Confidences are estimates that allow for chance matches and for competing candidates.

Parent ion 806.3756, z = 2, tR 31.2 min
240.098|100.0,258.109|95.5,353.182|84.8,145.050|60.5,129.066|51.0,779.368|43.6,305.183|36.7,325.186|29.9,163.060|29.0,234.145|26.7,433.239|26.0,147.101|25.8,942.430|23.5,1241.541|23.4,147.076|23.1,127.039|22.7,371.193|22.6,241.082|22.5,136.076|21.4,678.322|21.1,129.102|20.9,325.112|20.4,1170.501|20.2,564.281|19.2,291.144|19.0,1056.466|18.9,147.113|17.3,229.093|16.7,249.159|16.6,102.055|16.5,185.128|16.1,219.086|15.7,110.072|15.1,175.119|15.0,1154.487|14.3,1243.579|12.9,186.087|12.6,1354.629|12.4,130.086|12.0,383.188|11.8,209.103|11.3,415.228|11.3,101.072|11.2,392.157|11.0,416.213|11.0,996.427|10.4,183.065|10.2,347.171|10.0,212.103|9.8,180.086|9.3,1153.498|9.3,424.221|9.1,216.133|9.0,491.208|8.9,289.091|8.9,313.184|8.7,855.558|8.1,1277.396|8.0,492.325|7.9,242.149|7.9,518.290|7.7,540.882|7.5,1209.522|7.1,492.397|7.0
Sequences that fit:
* EQLANNYTNMQASK - 99%
PTMs: none | Formula: C66H106N20O25S | Calculated mass: 1610.7359 Da | Error: +0.5 ppm | Matched intensity: 61% | Cleavages seen: 12 of 13 | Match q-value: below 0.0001 | Taxon: Chlamydomonas reinhardtii | Order not fixed by the main ion series: E1-Q2
Assignments: 101.072 = Q immonium; 102.055 = a1; 129.102 = y1-H2O; 130.086 = y1-NH3; 136.076 = Y immonium; 147.113 = y1; 185.128 = internal-LA; 186.087 = internal-AN; 216.133 = y2-H2O; 229.093 = internal-NN; 234.145 = y2; 240.098 = b2-H2O; 241.082 = b2-NH3; 242.149 = internal-QL; 258.109 = b2; 305.183 = y3; 313.184 = internal-QLA; 353.182 = b3-H2O; 371.193 = b3; 392.157 = internal-NNY; 415.228 = y4-H2O; 416.213 = y4-NH3; 424.221 = b4-H2O; 433.239 = y4; 564.281 = y5; 678.322 = y6; 779.368 = y7; 942.430 = y8; 1056.466 = y9; 1153.498 = y10-NH3; 1170.501 = y10; 1241.541 = y11; 1354.629 = y12

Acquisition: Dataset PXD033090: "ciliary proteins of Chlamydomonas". The sample derives from Chlamydomonas reinhardtii. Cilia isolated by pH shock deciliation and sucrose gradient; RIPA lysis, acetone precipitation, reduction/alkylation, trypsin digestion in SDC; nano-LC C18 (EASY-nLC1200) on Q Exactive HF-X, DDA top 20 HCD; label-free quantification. Sample conditions: strain: 21gr (CC-1690, mt+); genotype: wild type; material: cilia. Proteins were digested with trypsin. Fragmentation used: HCD.